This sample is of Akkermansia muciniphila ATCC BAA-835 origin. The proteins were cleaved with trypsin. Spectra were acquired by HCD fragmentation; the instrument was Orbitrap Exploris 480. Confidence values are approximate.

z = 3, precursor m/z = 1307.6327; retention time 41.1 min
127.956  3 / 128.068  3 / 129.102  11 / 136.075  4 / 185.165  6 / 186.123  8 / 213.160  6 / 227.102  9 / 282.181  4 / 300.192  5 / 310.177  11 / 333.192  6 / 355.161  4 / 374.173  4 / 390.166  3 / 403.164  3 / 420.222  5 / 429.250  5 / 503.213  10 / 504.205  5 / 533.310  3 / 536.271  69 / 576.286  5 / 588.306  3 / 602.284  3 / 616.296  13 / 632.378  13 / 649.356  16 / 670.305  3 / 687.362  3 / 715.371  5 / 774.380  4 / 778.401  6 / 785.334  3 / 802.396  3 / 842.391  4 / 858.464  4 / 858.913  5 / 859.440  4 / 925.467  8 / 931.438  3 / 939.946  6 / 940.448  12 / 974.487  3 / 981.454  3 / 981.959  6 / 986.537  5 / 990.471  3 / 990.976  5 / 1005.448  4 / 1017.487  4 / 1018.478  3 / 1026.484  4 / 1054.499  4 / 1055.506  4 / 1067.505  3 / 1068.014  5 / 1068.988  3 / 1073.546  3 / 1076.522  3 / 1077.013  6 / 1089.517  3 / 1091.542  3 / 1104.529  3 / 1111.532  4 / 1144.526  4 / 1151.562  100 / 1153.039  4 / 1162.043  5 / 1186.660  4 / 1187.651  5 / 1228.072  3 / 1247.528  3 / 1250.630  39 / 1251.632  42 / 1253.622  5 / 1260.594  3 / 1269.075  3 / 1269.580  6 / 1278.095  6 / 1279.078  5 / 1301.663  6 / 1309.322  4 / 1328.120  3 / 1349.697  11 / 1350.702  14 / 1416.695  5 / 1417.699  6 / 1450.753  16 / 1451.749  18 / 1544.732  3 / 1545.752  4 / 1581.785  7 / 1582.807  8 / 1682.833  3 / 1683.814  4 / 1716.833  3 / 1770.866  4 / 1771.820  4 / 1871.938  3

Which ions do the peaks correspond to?
y2 +YK (310.177) | y4 +PE (536.271) | y5 +L (649.356) | y6 +E (778.401) | y7 +F (925.467) | y8 +E (1054.499) | y9 +P (1151.562) | y9 2+ (576.286) | y10 +V (1250.630) | y11 +V (1349.697) | y12 +T (1450.753) | y13 +M (1581.785) | y14 +T (1682.833) | b2 +VL (213.160) | b3 +S (300.192) | b6 +FGK (632.378) | b8 +PE (858.464) | b9 +Q (986.537) | b12 +SLD (1301.663) | b13 +D (1416.695) | b17 2+ (939.946) | b18 2+ +T (990.471) | b20 2+ +AT (1076.522) | y1-H2O (129.102) | b3-H2O (282.181) | b4-H2O (429.250) | b17-NH3 2+ (931.438) | b18-NH3 2+ (981.959) | b20-H2O 2+ (1067.505) | b22-NH3 2+ (1162.043) | b24-NH3 2+ (1278.095) | a2 (185.165) | int(GK) (186.123) | int(PE) (227.102) | int(FGK) (333.192) | int(PEQ) (355.161) | int(PEF) (374.173) | int(PEY) (390.166) | int(SFGK) (420.222) | int(PEFE) (503.213) | int(PEFEL) (616.296) | int(PEQSLD) (670.305) | Imm-Y (136.075) | b17 2+ isotope (940.448) | b18 2+ isotope (990.976) | y8 isotope (1055.506) | b20-H2O 2+ isotope (1068.014) | y10 isotope (1251.632) | y11 isotope (1350.702) | b13 isotope (1417.699) | y12 isotope (1451.749)

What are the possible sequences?
1) VLSFGKPEQSLDDQGNYTATSTMTVVPEFELPEYK (very high, 99%)

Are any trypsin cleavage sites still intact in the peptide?
Count: 0.